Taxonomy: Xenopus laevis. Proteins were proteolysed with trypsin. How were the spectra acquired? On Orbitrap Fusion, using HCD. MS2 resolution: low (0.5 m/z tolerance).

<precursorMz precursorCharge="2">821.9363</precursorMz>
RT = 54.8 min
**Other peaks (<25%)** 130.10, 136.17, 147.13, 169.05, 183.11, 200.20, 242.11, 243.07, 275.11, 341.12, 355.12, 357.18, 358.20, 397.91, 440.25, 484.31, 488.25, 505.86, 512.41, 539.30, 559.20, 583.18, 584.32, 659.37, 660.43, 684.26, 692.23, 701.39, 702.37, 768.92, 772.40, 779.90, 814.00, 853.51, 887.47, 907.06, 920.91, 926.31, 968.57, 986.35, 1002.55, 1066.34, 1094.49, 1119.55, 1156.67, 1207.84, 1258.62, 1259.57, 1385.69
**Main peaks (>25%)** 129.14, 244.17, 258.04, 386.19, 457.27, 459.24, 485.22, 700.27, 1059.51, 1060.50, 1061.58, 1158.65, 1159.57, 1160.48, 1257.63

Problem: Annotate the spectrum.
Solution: 147.13 [y1 +K], 244.17 [y2 +P], 358.20 [y3 +N], 459.24 [y4 +T], 659.37 [y6 +TV], 772.40 [y7 +L], 887.47 [y8 +D], 1002.55 [y9 +D], 1059.51 [y10 +G], 1158.65 [y11 +V], 1257.63 [y12 +V], 1385.69 [y13 +Q], 258.04 [b3 +SGI], 386.19 [b4 +Q], 485.22 [b5 +V], 584.32 [b6 +V], 129.14 [y1-H2O], 341.12 [y3-NH3], 457.27 [a5], 660.43 [y6 13C], 1060.50 [y10 13C], 1159.57 [y11 13C], 1258.62 [y12 13C]

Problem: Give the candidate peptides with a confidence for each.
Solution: SGIQVVGDDLTVTNPK - 0.99

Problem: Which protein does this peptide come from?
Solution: Alpha-enolase (eno1, P08734), residues 311 to 326 (not unique: other genes encoding it, 3).